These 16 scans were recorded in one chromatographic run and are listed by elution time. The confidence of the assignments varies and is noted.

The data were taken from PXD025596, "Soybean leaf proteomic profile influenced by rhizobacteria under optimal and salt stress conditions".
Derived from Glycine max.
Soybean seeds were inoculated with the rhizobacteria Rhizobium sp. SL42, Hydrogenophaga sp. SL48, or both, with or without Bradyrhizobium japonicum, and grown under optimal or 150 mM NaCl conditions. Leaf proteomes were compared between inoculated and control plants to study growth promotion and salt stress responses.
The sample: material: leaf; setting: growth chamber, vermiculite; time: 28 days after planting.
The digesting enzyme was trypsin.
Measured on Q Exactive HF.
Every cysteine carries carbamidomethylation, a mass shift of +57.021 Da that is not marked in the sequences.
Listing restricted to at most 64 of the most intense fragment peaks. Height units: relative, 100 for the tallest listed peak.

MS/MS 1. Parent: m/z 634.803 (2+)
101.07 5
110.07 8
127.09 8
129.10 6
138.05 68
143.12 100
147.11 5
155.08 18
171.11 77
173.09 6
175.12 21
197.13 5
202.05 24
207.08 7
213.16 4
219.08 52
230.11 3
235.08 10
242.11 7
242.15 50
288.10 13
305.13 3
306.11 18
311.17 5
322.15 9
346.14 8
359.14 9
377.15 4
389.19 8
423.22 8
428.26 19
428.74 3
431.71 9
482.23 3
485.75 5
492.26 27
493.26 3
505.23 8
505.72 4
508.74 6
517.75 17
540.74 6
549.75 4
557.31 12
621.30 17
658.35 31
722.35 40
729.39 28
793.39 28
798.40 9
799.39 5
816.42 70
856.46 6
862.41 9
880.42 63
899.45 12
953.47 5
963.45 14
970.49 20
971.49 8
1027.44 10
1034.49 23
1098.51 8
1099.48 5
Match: AVAM(ox)SATEGLM(ox)R
Reliability: firm
Competing matches: nothing close
Peaks accounted for: y1 +R at 175.12 | y2 +M(ox) at 322.15 | y4 +GL at 492.26 | y5 +E at 621.30 | y6 +T at 722.35 | y7 +A at 793.39 | y8 +S at 880.42 | y10 2+ +AM(ox) at 549.75 | b2 +AV at 171.11 | b3 +A at 242.15 | b4 +M(ox) at 389.19 | y2-NH3 at 305.13 | y4-CH4SO at 428.26 | y5-CH4SO at 557.31 | y6-CH4SO at 658.35 | y7-CH4SO at 729.39 | y8-CH4SO at 816.42 | y8-H2O at 862.41 | y8-H2O 2+ at 431.71 | y9-CH4SO at 963.45 | y9-H2O 2+ at 505.23 | y9-NH3 2+ at 505.72 | y10-CH4SO at 1034.49 | y10-CH4SO 2+ at 517.75 | y10-H2O 2+ at 540.74 | a2 at 143.12 | internal-AT-H2O at 155.08 | internal-AT at 173.09 | internal-M(ox)S-CO at 207.08 | internal-AM(ox) at 219.08 | internal-M(ox)S at 235.08 | internal-AM(ox)S-H2O at 288.10 | internal-AM(ox)S at 306.11 | internal-AM(ox)SA at 377.15

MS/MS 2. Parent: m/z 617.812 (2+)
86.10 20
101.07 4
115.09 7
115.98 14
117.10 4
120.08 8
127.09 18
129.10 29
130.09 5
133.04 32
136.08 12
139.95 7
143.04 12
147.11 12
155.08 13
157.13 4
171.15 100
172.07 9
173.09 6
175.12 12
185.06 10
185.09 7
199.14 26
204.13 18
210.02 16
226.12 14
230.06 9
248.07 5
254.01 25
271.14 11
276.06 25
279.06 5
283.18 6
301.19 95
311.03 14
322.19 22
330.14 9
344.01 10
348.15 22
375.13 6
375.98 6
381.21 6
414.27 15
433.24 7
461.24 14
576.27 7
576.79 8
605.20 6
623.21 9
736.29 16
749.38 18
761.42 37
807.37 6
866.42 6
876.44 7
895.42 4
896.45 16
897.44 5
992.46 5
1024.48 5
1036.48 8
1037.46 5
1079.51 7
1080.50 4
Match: VVCDPSYLPGK
Reliability: firm
Competing matches: nothing close
Peaks accounted for: y1 +K at 147.11 | y2 +G at 204.13 | y3 +P at 301.19 | y4 +L at 414.27 | y7 +PSY at 761.42 | y7 2+ at 381.21 | y8 +D at 876.44 | y9 +C at 1036.48 | b2 +VV at 199.14 | y1-H2O at 129.10 | y1-NH3 at 130.09 | y3-H2O at 283.18 | a2 at 171.15 | internal-PSY-H2O at 330.14 | internal-PSY at 348.15 | internal-VCD at 375.13 | internal-PSYL at 461.24 | immonium L/I at 86.10 | immonium C(cam) at 133.04 | immonium Y at 136.08

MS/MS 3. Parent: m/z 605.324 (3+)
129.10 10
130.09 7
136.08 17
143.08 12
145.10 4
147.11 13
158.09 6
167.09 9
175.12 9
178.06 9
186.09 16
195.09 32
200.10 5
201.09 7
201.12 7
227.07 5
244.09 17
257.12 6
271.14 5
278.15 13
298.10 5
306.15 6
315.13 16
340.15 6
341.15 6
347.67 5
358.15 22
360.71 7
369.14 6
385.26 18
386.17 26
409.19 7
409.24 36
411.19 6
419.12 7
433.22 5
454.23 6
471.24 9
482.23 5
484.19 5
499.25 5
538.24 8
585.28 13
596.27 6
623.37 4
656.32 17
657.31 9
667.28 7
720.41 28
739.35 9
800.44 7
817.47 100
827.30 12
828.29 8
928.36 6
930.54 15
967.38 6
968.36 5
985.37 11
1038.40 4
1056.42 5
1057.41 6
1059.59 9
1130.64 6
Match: AAQDIANAELPPTHPIR
Reliability: firm
Competing matches: nothing close
Peaks accounted for: y1 +R at 175.12 | y3 +PI at 385.26 | y5 +TH at 623.37 | y6 +P at 720.41 | y6 2+ at 360.71 | y7 +P at 817.47 | y7 2+ at 409.24 | y8 +L at 930.54 | y9 +E at 1059.59 | y10 +A at 1130.64 | b2 +AA at 143.08 | b3 +Q at 271.14 | b4 +D at 386.17 | b5 +I at 499.25 | y1-NH3 at 158.09 | y7-NH3 at 800.44 | b4-NH3 at 369.14 | b5-NH3 at 482.23 | internal-AN at 186.09 | internal-AQ at 200.10 | internal-AE at 201.09 | internal-QD at 244.09 | internal-ANA at 257.12 | internal-AQD at 315.13 | internal-PPTH at 433.22
Another precursor seems to contribute: GHYLNATAGTCEEMMK, 3+, precursor 604.93. Ions: y1 at 147.11 | b2 at 195.09 | y2 at 278.15 | b3 at 358.15 | y3 at 409.19 | y4 at 538.24 | b5 at 585.28 | b6 at 656.32 | y5 at 667.28 | y6 at 827.30 | y7 at 928.36 | y8 at 985.37 | y9 at 1056.42

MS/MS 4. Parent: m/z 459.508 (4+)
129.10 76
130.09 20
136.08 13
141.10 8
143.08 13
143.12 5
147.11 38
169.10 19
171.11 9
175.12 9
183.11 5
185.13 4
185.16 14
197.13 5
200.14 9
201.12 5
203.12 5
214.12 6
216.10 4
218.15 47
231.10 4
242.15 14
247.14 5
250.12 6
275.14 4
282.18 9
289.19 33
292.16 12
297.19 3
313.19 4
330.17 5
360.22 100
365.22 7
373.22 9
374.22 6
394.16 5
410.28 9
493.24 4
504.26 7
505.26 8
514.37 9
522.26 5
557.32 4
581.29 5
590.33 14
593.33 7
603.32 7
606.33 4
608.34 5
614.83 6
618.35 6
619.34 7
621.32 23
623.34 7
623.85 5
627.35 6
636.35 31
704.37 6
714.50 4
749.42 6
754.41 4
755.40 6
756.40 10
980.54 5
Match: KYTEVKPALTNMVAAAK
Reliability: firm
Competing matches: nothing close
Peaks accounted for: y1 +K at 147.11 | y2 +A at 218.15 | y3 +A at 289.19 | y4 +A at 360.22 | y6 +MV at 590.33 | y7 +N at 704.37 | b2 +KY at 292.16 | b5 +TEV at 621.32 | b6 +K at 749.42 | b11 2+ at 623.34 | y1-H2O at 129.10 | y1-NH3 at 130.09 | y2-H2O at 200.14 | y2-NH3 at 201.12 | b2-NH3 at 275.14 | b5-H2O at 603.32 | b10-H2O 2+ at 557.32 | b11-NH3 2+ at 614.83 | a3 at 365.22 | a5 at 593.33 | internal-PA-CO at 141.10 | internal-AA at 143.08 | internal-VA-CO at 143.12 | internal-PA at 169.10 | internal-VA at 171.11 | internal-AL at 185.13 | internal-AAA at 214.12 | internal-TN at 216.10 | internal-TE at 231.10 | internal-VAA at 242.15 | internal-PAL at 282.18 | internal-KPA at 297.19 | internal-VAAA at 313.19 | internal-TEV at 330.17 | internal-YTE at 394.16 | internal-KPAL at 410.28 | immonium Y at 136.08

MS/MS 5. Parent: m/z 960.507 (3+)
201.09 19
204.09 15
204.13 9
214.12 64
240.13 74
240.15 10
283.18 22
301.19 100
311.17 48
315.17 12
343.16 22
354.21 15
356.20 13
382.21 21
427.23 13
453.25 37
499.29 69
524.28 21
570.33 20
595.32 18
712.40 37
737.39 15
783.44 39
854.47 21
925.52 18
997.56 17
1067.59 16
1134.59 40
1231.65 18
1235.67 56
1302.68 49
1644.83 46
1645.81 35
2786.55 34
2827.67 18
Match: AAAEPAPPARPLESGSAAPAAAAAAAAAPTPGK
Reliability: good
Competing matches: nothing close
Peaks accounted for: y2 +GK at 204.13 | y3 +P at 301.19 | y5 +PT at 499.29 | y6 +A at 570.33 | y8 +AA at 712.40 | y9 +A at 783.44 | y10 +A at 854.47 | y11 +A at 925.52 | y13 +AA at 1067.59 | y15 +PA at 1235.67 | b3 +AAA at 214.12 | b4 +E at 343.16 | b18 at 1644.83 | y3-H2O at 283.18 | a4 at 315.17 | internal-AE at 201.09 | internal-AAP at 240.13 | internal-AAPA at 311.17 | internal-PAAAA at 382.21 | internal-PAAAAA at 453.25

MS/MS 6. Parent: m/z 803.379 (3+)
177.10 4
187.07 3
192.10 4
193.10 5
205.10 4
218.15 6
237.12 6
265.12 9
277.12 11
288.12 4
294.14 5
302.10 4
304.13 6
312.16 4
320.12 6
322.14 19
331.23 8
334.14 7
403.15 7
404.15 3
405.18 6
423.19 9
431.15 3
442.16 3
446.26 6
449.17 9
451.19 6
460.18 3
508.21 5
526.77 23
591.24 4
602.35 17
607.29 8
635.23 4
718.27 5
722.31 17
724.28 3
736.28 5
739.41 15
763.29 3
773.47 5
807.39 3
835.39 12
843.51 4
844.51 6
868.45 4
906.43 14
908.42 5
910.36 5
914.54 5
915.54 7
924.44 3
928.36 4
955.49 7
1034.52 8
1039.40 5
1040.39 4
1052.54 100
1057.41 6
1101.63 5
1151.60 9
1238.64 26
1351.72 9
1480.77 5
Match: TGYTGEDGFEISVPSEHGVDLAK
Reliability: firm
Competing matches: nothing close
Peaks accounted for: y2 +AK at 218.15 | y3 +L at 331.23 | y4 +D at 446.26 | y6 +GV at 602.35 | y7 +H at 739.41 | y8 +E at 868.45 | y9 +S at 955.49 | y10 +P at 1052.54 | y10 2+ at 526.77 | y11 +V at 1151.60 | y12 +S at 1238.64 | y13 +I at 1351.72 | y14 +E at 1480.77 | b3 +TGY at 322.14 | b4 +T at 423.19 | b7 +GED at 724.28 | b9 +GF at 928.36 | b10 +E at 1057.41 | y10-H2O at 1034.52 | b3-H2O at 304.13 | b4-H2O at 405.18 | b6-H2O at 591.24 | b8-H2O at 763.29 | b9-H2O at 910.36 | b10-H2O at 1039.40 | a3 at 294.14 | internal-GF-CO at 177.10 | internal-GE at 187.07 | internal-GF at 205.10 | internal-YT-CO at 237.12 | internal-YT at 265.12 | internal-FE at 277.12 | internal-TGE at 288.12 | internal-GED at 302.10 | internal-DGF at 320.12 | internal-GFE at 334.14 | internal-EDGF at 449.17 | internal-PSEH at 451.19 | internal-PSEHG at 508.21

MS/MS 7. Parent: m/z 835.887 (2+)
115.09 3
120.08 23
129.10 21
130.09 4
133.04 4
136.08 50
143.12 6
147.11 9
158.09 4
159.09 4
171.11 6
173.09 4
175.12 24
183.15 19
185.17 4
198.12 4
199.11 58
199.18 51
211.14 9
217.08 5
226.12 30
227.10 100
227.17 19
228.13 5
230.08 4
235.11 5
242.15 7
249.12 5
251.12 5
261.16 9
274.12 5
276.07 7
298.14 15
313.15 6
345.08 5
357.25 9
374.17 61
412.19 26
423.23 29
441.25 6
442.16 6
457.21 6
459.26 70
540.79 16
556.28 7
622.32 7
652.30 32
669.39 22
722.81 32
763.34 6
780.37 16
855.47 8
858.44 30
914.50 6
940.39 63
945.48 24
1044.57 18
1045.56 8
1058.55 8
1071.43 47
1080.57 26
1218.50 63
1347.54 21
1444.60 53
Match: IIPEFMCQGGDFTR
Reliability: firm
Competing matches: nothing close
Peaks accounted for: y1 +R at 175.12 | y3 +FT at 423.23 | y6 +GGD at 652.30 | y7 +Q at 780.37 | y8 +C at 940.39 | y9 +M at 1071.43 | y10 +F at 1218.50 | y11 +E at 1347.54 | y12 +P at 1444.60 | y12 2+ at 722.81 | b2 +II at 227.17 | y1-NH3 at 158.09 | y7-NH3 at 763.34 | a2 at 199.18 | internal-GGD at 230.08 | internal-PEF at 374.17 | immonium F at 120.08 | immonium C(cam) at 133.04

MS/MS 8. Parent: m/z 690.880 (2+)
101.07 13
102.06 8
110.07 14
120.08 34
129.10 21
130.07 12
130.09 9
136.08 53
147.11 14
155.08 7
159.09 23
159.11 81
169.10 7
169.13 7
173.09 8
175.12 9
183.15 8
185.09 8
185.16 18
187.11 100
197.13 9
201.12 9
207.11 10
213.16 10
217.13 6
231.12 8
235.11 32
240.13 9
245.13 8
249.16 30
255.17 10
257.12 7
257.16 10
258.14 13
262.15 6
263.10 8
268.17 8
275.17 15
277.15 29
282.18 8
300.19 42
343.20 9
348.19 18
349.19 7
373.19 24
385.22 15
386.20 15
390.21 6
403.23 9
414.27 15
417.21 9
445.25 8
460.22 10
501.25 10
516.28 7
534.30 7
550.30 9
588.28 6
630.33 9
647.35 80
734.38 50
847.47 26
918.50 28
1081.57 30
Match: SVIYALSPFQQK
Reliability: firm
Competing matches: nothing close
Peaks accounted for: y1 +K at 147.11 | y2 +Q at 275.17 | y3 +Q at 403.23 | y4 +F at 550.30 | y5 +P at 647.35 | y6 +S at 734.38 | y7 +L at 847.47 | y8 +A at 918.50 | y9 +Y at 1081.57 | b2 +SV at 187.11 | b3 +I at 300.19 | b5 +YA at 534.30 | y1-H2O at 129.10 | y1-NH3 at 130.09 | y2-H2O at 257.16 | y2-NH3 at 258.14 | y3-H2O at 385.22 | y3-NH3 at 386.20 | y5-NH3 at 630.33 | b2-H2O at 169.10 | b3-H2O at 282.18 | b4-H2O at 445.25 | b5-H2O at 516.28 | a2 at 159.11 | internal-SP at 185.09 | internal-VI-CO at 185.16 | internal-LS at 201.12 | internal-YA-CO at 207.11 | internal-VI at 213.16 | internal-PF-CO at 217.13 | internal-YA at 235.11 | internal-PF at 245.13 | internal-IY-CO at 249.16 | internal-QQ at 257.12 | internal-IY at 277.15 | internal-IYA at 348.19 | internal-PFQ at 373.19 | internal-SPFQ at 460.22 | internal-PFQQ at 501.25 | immonium Q at 101.07 | immonium F at 120.08 | immonium Y at 136.08

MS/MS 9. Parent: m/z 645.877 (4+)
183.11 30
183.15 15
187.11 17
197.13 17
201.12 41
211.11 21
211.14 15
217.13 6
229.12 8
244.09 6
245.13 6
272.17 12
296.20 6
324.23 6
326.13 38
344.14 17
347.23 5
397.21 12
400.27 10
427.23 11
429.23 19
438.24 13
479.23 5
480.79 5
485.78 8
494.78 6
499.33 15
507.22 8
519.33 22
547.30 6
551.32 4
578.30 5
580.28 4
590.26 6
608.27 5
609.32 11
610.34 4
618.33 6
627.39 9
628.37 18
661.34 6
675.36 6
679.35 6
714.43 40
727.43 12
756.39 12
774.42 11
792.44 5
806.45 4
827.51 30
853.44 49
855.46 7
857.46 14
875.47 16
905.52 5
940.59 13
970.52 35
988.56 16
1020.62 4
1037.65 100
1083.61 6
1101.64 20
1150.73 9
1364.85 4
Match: EVDVPVVGGHAGVTILPLLSQVKPR
Reliability: firm
Competing matches: nothing close
Peaks accounted for: y2 +PR at 272.17 | y3 +K at 400.27 | y4 +V at 499.33 | y5 +Q at 627.39 | y6 +S at 714.43 | y7 +L at 827.51 | y8 +L at 940.59 | y9 +P at 1037.65 | y9 2+ at 519.33 | y10 +L at 1150.73 | y12 +TI at 1364.85 | b2 +EV at 229.12 | b3 +D at 344.14 | y9-NH3 at 1020.62 | b2-H2O at 211.11 | b3-H2O at 326.13 | a2 at 201.12 | internal-LP-CO at 183.15 | internal-VP at 197.13 | internal-LP at 211.14 | internal-VPV at 296.20 | internal-ILP at 324.23 | internal-PVVGGH at 547.30
Another precursor seems to contribute: KLGTVEVQDLPFFDTVK, 3+, precursor 646.02. Ions: y3 at 347.23 | y5 at 609.32 | b6 at 628.37 | b7 at 727.43 | y6 at 756.39 | y7 at 853.44 | b9 at 970.52 | b10 at 1083.61

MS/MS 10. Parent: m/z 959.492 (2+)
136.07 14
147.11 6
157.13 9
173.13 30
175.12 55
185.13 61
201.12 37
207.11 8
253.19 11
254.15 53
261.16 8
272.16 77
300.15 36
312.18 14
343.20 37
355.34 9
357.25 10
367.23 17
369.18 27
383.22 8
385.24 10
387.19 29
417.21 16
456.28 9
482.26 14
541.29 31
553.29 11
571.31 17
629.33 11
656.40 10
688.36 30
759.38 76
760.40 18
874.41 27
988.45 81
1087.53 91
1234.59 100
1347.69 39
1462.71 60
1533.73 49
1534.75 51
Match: LASLADLFVNDAFGTAHR
Reliability: firm
Competing matches: nothing close
Peaks accounted for: y1 +R at 175.12 | y2 +H at 312.18 | y3 +A at 383.22 | y5 +GT at 541.29 | y6 +F at 688.36 | y7 +A at 759.38 | y8 +D at 874.41 | y9 +N at 988.45 | y10 +V at 1087.53 | y11 +F at 1234.59 | y12 +L at 1347.69 | y13 +D at 1462.71 | y14 +A at 1533.73 | b2 +LA at 185.13 | b3 +S at 272.16 | b4 +L at 385.24 | b5 +A at 456.28 | b6 +D at 571.31 | b3-H2O at 254.15 | b4-H2O at 367.23 | b6-H2O at 553.29 | a2 at 157.13 | a4 at 357.25 | internal-SL-CO at 173.13 | internal-SL at 201.12 | internal-LF at 261.16 | internal-LAD at 300.15 | internal-ASLA at 343.20 | internal-SLAD at 387.19

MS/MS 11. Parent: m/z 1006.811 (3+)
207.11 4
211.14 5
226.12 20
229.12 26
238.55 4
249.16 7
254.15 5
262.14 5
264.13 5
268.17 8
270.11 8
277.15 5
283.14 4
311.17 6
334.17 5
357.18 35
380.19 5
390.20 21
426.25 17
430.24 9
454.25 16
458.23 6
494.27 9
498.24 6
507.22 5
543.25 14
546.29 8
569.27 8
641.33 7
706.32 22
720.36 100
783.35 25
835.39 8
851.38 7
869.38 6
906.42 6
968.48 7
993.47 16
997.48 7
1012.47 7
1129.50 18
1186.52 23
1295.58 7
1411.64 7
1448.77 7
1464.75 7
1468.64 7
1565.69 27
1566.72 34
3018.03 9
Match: DIQWPLGWPVGGFPGPQGPYYCGVGADK
Reliability: good
Competing matches: nothing close
Peaks accounted for: y2 +DK at 262.14 | y4 +GA at 390.20 | y6 +GV at 546.29 | y7 +C at 706.32 | y8 +Y at 869.38 | y10 +PY at 1129.50 | y11 +G at 1186.52 | y13 +PQ at 1411.64 | y14 +G at 1468.64 | y15 +P at 1565.69 | y15 2+ at 783.35 | b2 +DI at 229.12 | b3 +Q at 357.18 | b4 +W at 543.25 | y8-H2O at 851.38 | internal-PLG at 268.17 | internal-GPQ at 283.14 | internal-PVGG at 311.17 | internal-PGPQ at 380.19 | internal-WPLG at 454.25

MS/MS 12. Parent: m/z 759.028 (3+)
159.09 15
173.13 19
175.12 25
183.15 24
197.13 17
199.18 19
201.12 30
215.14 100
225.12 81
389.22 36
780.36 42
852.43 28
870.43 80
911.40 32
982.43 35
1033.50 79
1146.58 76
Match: RPGESIETYLFAMFDENQK
Reliability: good
Competing matches: nothing close
Peaks accounted for: y3 +NQK at 389.22 | y6 +FDE at 780.36 | y7 +M at 911.40 | y8 +A at 982.43 | b8 at 870.43 | b9 +Y at 1033.50 | b10 +L at 1146.58 | b8-H2O at 852.43 | internal-SI-CO at 173.13 | internal-SI at 201.12

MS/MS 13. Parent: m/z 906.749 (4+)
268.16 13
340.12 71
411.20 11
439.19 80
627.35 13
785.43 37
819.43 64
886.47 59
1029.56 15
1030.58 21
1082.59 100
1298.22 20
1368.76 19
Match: DSHVPVLAPLPIGFAVFM(ox)VHLATIPVTGTGINPAR
Reliability: tentative
Competing matches: nothing close
Peaks accounted for: y6 at 627.35 | y8 +GT at 785.43 | y9 +T at 886.47 | y11 +PV at 1082.59 | b3 +DSH at 340.12 | b4 +V at 439.19 | b8 at 819.43 | b10 +PL at 1029.56 | a4 at 411.20 | internal-PIG at 268.16

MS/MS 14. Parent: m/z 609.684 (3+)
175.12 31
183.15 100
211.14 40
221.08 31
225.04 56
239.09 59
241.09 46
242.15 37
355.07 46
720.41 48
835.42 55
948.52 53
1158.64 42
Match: IQSQLVPILDDFLGLR
Reliability: good
Competing matches: nothing close
Peaks accounted for: y1 +R at 175.12 | y6 at 720.41 | y7 +D at 835.42 | y8 +L at 948.52 | y10 +PI at 1158.64 | b2 +IQ at 242.15 | internal-PI-CO at 183.15 | internal-PI at 211.14

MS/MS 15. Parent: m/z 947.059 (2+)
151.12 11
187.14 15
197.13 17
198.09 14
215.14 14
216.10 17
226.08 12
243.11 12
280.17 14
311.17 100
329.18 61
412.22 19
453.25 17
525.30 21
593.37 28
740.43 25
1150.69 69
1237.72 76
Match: ITNLTLSPSIIFGYLLK
Reliability: good
Competing matches: nothing close
Peaks accounted for: y5 at 593.37 | y6 +F at 740.43 | y10 at 1150.69 | y11 +S at 1237.72 | b2 +IT at 215.14 | b3 +N at 329.18 | b2-H2O at 197.13 | b3-H2O at 311.17 | b5-H2O at 525.30 | a2 at 187.14 | internal-TN-H2O at 198.09 | internal-TN at 216.10

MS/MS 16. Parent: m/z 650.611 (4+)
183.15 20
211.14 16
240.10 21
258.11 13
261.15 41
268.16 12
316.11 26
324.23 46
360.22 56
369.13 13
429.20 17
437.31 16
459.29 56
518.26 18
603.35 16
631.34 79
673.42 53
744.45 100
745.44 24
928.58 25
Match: SGYPILIIAEDIEQEALATLVVNK
Reliability: good
Competing matches: nothing close
Peaks accounted for: y2 +NK at 261.15 | y3 +V at 360.22 | y4 +V at 459.29 | y6 +TL at 673.42 | y9 +ALA at 928.58 | b5 at 518.26 | b6 +L at 631.34 | a6 at 603.35 | internal-PI-CO at 183.15 | internal-PI at 211.14 | internal-EQ-H2O at 240.10 | internal-EQ at 258.11 | internal-AED at 316.11 | internal-PIL at 324.23 | internal-IAED at 429.20 | internal-PILI at 437.31